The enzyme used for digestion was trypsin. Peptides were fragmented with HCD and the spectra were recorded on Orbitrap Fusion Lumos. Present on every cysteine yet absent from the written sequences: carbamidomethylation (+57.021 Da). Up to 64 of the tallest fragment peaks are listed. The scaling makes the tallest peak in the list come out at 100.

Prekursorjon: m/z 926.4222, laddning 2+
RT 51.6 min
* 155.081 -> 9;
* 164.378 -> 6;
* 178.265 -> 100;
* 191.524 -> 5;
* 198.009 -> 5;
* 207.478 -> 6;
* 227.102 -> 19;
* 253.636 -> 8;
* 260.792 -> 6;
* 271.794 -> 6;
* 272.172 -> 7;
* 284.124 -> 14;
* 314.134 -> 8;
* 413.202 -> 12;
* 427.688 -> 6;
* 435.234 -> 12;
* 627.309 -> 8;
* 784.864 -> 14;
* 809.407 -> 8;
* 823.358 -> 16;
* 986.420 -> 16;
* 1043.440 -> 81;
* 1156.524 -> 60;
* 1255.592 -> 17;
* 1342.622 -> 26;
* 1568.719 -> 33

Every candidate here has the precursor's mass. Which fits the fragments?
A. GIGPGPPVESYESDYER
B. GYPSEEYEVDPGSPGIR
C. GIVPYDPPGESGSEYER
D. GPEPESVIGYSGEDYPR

Best fit: D

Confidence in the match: 99%
Ions assigned: 155.081: b2, 227.102: internal PE, 272.172: y2, 284.124: b3, 314.134: internal PES, 413.202: internal PESV, 435.234: y3, 784.864: y14++, 809.407: b8, 823.358: y7, 986.420: y8, 1043.440: y9, 1156.524: y10, 1255.592: y11, 1342.622: y12, 1568.719: y14